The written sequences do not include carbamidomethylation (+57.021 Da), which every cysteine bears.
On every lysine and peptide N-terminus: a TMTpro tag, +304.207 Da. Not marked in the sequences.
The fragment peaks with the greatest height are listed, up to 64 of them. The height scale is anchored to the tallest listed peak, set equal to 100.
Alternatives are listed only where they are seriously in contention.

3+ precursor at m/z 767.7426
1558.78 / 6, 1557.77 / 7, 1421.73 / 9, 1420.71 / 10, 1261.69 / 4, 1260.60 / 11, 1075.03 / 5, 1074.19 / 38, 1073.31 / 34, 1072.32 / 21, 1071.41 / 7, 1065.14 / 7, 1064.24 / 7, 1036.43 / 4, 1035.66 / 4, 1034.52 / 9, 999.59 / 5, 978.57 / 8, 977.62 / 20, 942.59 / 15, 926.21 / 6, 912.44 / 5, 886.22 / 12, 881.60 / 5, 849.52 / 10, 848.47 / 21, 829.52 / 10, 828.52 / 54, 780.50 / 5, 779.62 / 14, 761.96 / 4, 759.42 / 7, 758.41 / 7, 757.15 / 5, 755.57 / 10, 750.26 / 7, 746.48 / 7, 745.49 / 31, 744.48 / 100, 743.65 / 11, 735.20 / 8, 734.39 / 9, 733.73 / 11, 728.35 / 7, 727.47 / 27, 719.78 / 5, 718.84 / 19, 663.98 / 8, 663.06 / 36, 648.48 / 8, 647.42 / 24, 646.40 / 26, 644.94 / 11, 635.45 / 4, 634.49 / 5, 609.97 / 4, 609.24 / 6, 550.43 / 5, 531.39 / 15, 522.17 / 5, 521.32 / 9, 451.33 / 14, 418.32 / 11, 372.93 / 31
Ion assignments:
451.33,y1
550.43,y2
647.42,y3
744.48,y4
372.93,y4^2
881.60,y5
521.32,y6^2
634.49,y8^2
663.06,y9^2
828.52,y12^2
886.22,y13^2
942.59,y14^2
418.32,b1
531.39,b2
646.40,b3
848.47,b5
977.62,b6
1034.52,b7
1260.60,b9
1420.71,b10
1557.77,b11
779.62,b11^2
926.21,b14^2
718.84,y10-17^2 or y10-18^2
727.47,y10^2 or y4-17
761.96,precursor-18^3
648.48,y3 13C
745.49,y4 13C
849.52,b5 13C
978.57,b6 13C
1035.66,b7 13C
1261.69,b9 13C
1421.73,b10 13C
1558.78,b11 13C
Assignment: IIDSDEGPECHPPVK (99%)
Calculated mass: 2300.1968 Da
Precursor error: +4.0 ppm
Bonds covered: 12 of 14
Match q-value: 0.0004
Protein: Desmocollin-1 (DSC1, Q08554)
Position in protein: 462-476
Measured neutral mass: 2300.206 Da

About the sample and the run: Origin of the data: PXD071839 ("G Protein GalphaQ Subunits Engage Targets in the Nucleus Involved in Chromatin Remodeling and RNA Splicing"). Sample origin: Homo sapiens. Recorded for this sample: strain: HEK293A; material: cells; extract: streptavidin pulldown of biotinylated proteins; multiplexed conditions: Galphaq(Q209L)-TurboID, Galphaq(wild type)-TurboID, TurboID-CaaX control. The protease here was trypsin. Instrument: Orbitrap Fusion, CID. The fragment scans are low resolution (about ±0.5 m/z).